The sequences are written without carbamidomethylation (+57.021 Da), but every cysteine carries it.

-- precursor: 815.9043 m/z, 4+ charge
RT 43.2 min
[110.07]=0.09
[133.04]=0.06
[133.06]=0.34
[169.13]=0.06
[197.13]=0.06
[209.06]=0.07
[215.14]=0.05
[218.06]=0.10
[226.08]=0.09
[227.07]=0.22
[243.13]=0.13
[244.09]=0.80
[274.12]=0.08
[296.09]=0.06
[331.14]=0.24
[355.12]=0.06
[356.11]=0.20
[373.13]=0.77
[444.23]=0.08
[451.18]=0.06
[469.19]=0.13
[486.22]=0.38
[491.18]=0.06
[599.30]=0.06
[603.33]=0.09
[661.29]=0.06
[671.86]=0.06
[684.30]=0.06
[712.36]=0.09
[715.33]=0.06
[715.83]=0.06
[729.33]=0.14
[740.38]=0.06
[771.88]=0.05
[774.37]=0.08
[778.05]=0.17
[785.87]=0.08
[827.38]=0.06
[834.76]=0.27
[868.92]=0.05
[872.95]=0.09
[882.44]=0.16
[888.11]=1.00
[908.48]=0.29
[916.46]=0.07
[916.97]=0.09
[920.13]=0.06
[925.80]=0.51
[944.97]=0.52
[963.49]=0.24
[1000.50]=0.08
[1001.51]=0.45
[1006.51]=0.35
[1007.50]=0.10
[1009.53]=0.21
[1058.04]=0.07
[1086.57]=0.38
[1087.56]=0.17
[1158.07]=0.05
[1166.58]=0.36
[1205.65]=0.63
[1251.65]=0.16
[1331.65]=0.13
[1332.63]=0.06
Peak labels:
- 712.36: y6
- 908.48: y8 +PV
- 1009.53: y9 +T
- 1205.65: y11 +PV
- 603.33: y11²⁺
- 671.86: y12²⁺ +H
- 872.95: y15²⁺ +HQH
- 916.46: y16²⁺ +S
- 944.97: y17²⁺ +G
- 1001.51: y18²⁺ +L
- 1086.57: y20²⁺ +GL
- 1166.58: y21²⁺ +C
- 778.05: y21³⁺
- 1251.65: y23²⁺ +GL
- 834.76: y23³⁺
- 1331.65: y24²⁺ +C
- 888.11: y24³⁺
- 925.80: y25³⁺ +I
- 963.49: y26³⁺ +L
- 1006.51: y27³⁺ +E
- 244.09: b2 +DQ
- 373.13: b3 +E
- 486.22: b4 +L
- 599.30: b5 +I
- 827.38: b15²⁺
- 1000.50: b27³⁺
- 1158.07: y21-NH3²⁺
- 226.08: b2-H2O
- 227.07: b2-NH3
- 355.12: b3-H2O
- 356.11: b3-NH3
- 469.19: b4-NH3
- 169.13: internal PV-CO
- 197.13: internal PV
- 215.14: internal EL-CO
- 218.06: internal CG
- 243.13: internal EL
- 274.12: internal IC
- 331.14: internal ICG
- 444.23: internal LICG
- 491.18: internal CGLC
- 110.07: immonium H
- 133.04: immonium C(cam)
- 916.97: y16²⁺ M+1
Matches:
#1 DQELICGLCGLLGSHQHHPVTPVSTVYSR (confidence 99%)
Modified residues: only the fixed ones
Formula: C140H222N42O44S2
Precursor error: +0.4 ppm
Explained intensity: 84%
Backbone bonds with an ion: 18 of 28
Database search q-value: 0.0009

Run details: Sample details: run type: standard; material: synthetic tryptic peptide pool. Measured on Orbitrap Fusion ETD (HCD). The peptides are synthetic standards.